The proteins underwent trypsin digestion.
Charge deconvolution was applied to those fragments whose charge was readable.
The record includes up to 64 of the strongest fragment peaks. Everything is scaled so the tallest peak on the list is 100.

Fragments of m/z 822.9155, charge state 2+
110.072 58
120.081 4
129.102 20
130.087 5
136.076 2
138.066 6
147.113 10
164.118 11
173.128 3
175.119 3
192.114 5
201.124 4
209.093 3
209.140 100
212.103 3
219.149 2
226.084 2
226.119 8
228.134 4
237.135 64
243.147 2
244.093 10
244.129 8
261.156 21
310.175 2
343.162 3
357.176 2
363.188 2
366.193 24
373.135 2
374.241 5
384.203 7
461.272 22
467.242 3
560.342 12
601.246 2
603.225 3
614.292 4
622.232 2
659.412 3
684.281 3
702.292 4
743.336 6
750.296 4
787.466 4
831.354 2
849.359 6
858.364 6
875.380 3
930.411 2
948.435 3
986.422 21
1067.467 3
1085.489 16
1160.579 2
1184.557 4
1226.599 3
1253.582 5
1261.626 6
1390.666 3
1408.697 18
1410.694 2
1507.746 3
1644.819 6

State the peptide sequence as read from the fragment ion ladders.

The precursor is at m/z 822.9155, its charge is 2+, and its neutral mass is 1643.816 Da.

y series read C-terminus first; origin at water plus a proton (19.018):
y1 147.113: +128.095 = K
y2 261.156: +114.043 = N
y3 374.241: +113.085 = L/I
y4 461.272: +87.031 = S
y5 560.342: +99.070 = V
y6 659.412: +99.070 = V
y7 787.466: +128.054 = Q
y? 1160.579: +373.113 = a gap that this step does not resolve
y? 1261.626: +101.047 = T
y? 1408.697: +147.071 = F
From the last y ion to the whole peptide (MH+): 236.13 = a gap that fits H + V (order open)

b ladder as read from the N-terminus, with a proton (1.007) as the base:
b2 237.135: +236.128 = a gap that fits H + V (order open)
b3 384.203: +147.068 = F
b5 614.292: +230.089 = a gap that fits E + T, or M + V (order open)
b6 743.336: +129.044 = E
b7 858.364: +115.028 = D
b8 986.422: +128.058 = Q
b9 1085.489: +99.067 = V
b10 1184.557: +99.068 = V

From b 614.292, y 1160.579 and the neutral mass: 129.04 = E

These singly charged ions give only part of the sequence: <236.128>FTEEDQVVSLNK. Any L could be I.

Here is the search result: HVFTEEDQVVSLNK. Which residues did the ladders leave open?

236.128 = HV (calculated 236.127)
Calculated mass 1643.816 Da; observed 1643.816 Da.

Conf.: very strong, 99%
Peak annotations: 147.113 y1 | 261.156 y2 | 374.241 y3 | 461.272 y4 | 560.342 y5 | 659.412 y6 | 787.466 y7 | 1160.579 y10 | 1261.626 y11 | 1408.697 y12 | 237.135 b2 | 384.203 b3 | 614.292 b5 | 743.336 b6 | 858.364 b7 | 986.422 b8 | 1085.489 b9 | 1184.557 b10 | 129.102 y1-18 | 130.087 y1-17 | 243.147 y2-18 | 244.129 y2-17 | 366.193 b3-18 | 467.242 b4-18 | 1253.582 b11-18 | 209.140 a2 | 1644.819 prec | 173.128 internal SL-28 | 201.124 internal SL | 228.134 internal QV | 244.093 internal DQ | 343.162 internal DQV | 373.135 internal EDQ | 110.072 immonium H | 120.081 immonium F